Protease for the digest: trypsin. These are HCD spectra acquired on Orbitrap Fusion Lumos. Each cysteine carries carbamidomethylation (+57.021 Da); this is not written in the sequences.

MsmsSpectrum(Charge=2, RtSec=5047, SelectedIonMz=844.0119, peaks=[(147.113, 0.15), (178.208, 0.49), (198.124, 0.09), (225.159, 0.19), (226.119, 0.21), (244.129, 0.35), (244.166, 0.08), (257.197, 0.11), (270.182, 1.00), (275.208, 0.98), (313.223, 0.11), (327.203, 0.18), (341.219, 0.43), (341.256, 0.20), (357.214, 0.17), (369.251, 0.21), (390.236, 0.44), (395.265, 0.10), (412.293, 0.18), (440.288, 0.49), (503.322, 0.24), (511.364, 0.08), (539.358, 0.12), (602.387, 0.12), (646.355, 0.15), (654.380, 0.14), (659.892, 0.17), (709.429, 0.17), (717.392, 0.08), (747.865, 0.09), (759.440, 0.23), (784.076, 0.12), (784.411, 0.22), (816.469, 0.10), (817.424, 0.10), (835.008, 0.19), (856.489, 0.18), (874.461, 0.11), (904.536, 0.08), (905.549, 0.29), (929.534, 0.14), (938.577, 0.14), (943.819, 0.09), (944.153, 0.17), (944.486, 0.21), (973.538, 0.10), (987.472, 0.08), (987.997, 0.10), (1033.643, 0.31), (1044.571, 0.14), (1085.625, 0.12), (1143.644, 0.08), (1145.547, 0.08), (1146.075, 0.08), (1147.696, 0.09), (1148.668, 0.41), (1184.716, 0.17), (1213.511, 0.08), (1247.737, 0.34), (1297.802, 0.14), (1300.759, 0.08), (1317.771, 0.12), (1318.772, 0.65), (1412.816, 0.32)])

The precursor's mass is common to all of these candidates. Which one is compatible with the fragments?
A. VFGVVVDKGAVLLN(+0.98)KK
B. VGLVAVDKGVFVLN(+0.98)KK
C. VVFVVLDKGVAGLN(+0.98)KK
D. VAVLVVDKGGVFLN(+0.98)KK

VGLVAVDKGVFVLN(+0.98)KK, option B. Looking at matched b and y ions, we get 7 for A, 22 for B, 7 for C and 10 for D.

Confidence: secure
Annotation: 270.182 (b3); 275.208 (y2); 1318.772 (y12); 440.288 (b5); 390.236 (y3); 341.219 (GLVA internal); 1148.668 (y10); 244.129 (DK internal); 1247.737 (y11); 1412.816 (b14); 1033.643 (y9); 905.549 (y8); 503.322 (y4); 369.251 (b4); 341.256 (a4); 835.008 (p-H2O(2+)); 412.293 (a5); 659.892 (y12(2+)); 709.429 (y13(2+)); 357.214 (LN(+0.98)K internal); 1184.716 (b12); 147.113 (y1); 654.380 (b7); 938.577 (b10); 1297.802 (b13); 1085.625 (b11); 602.387 (y5); 539.358 (b6); 257.197 (y2-H2O); 511.364 (a6); 1300.759 (y12-H2O)